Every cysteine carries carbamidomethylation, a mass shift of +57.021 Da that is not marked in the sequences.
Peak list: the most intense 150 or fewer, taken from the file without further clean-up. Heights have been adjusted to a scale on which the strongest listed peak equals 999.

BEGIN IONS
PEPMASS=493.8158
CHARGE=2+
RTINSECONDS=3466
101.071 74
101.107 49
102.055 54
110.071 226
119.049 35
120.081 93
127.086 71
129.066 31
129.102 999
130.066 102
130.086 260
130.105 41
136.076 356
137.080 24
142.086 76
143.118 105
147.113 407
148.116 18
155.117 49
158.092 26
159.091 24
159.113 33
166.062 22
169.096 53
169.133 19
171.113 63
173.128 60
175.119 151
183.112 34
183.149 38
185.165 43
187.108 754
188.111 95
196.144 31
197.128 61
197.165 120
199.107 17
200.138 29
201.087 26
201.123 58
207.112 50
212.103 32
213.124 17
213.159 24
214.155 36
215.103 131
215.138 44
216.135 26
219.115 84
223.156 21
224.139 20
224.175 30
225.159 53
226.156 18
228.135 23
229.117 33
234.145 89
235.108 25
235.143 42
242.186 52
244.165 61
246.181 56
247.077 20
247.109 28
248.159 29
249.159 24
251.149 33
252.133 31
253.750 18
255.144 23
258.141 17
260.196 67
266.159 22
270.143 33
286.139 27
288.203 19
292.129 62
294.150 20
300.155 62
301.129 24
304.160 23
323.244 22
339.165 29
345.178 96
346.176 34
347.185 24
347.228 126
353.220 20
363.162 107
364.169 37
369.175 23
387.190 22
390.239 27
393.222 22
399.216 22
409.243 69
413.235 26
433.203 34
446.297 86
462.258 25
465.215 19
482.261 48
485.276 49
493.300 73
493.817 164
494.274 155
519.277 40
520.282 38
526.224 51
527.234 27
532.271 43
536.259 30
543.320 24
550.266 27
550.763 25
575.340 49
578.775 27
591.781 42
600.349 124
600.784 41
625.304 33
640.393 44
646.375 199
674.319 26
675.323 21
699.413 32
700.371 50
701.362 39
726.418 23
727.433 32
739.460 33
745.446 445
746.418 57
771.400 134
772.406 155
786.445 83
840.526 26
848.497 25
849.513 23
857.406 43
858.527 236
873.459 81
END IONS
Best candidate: KLVAEVSLK, 99%
Formula: C45H83N11O13 | Theoretical neutral mass: 985.6172 Da | Precursor error: -0.1 ppm | Explained intensity: 36% | Bond coverage: 8 of 8 | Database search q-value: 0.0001 | Stretches of unproven order: none
Peak identities:
129.102: y1-H2O
745.446: y7
147.113: y1
130.086: y1-NH3
858.527: y8
646.375: y6
493.817: precursor 2+
347.228: y3
446.297: y4
260.196: y2
300.155: VAE internal
102.055: E immonium
225.159: b2-NH3
242.186: b2
575.340: y5
101.107: a1
640.393: b6
215.138: y4-NH3 2+
130.105: y1-H2O isotope
727.433: b7
224.175: b2-H2O
413.235: LVAE internal
840.526: b8
323.244: b3-H2O
387.190: AEVS internal
148.116: y1 isotope

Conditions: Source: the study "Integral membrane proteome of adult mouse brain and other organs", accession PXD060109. Organism(s): Mus musculus. Recorded for this sample: genotype: wild type; material: spleen; extract: integral membrane fraction (carbonate-extracted); time: adult. Digestion enzyme: trypsin.